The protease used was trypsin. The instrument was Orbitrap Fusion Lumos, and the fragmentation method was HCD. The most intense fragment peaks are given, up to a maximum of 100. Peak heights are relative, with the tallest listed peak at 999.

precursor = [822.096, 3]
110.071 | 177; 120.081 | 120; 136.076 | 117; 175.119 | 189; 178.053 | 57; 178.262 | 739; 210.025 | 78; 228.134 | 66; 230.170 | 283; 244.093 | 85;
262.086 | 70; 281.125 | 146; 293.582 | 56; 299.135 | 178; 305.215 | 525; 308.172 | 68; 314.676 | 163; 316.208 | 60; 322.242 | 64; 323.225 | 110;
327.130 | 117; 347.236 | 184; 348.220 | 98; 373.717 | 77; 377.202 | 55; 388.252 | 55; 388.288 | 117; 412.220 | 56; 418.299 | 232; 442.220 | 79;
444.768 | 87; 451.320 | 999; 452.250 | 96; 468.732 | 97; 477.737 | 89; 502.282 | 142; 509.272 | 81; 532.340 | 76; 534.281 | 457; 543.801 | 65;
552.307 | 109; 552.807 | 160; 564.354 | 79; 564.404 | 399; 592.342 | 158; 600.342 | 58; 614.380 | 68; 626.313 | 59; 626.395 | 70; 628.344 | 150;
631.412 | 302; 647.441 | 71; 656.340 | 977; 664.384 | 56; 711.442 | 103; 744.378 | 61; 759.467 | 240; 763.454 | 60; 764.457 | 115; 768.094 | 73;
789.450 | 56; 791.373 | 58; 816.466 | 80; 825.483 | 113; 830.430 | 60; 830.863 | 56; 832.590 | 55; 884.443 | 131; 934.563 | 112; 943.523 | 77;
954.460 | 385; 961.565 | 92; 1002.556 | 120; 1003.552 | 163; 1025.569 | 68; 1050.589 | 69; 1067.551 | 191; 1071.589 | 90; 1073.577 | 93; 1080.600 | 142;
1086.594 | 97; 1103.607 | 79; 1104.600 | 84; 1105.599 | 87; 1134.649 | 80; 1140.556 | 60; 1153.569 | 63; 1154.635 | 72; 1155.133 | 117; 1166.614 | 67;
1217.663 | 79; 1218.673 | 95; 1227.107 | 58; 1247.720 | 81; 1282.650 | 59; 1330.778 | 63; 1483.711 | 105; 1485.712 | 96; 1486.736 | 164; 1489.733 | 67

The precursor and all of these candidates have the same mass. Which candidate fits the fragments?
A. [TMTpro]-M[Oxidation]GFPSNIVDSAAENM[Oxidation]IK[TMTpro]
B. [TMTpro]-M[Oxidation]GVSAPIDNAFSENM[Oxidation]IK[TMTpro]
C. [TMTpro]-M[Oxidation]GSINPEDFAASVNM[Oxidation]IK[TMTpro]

The answer is A, [TMTpro]-M[Oxidation]GFPSNIVDSAAENM[Oxidation]IK[TMTpro].

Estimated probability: 99%
Peak annotations: 120.081 is immonium F; 281.125 is internal-PSN-H2O; 299.135 is internal-PSN; 305.215 is intact tag; 412.220 is internal-PSNI; 451.320 is y1; 452.250 is b1; 509.272 is b2; 564.404 is y2; 592.342 is b3-CH4SO; 626.313 is internal-PSNIVD; 628.344 is a3; 647.441 is y3-CH4SO; 656.340 is b3; 711.442 is y3; 825.483 is y4; 954.460 is b6; 961.565 is y6-CH4SO; 1003.552 is b7-CH4SO; 1025.569 is y6; 1067.551 is b7; 1166.614 is b8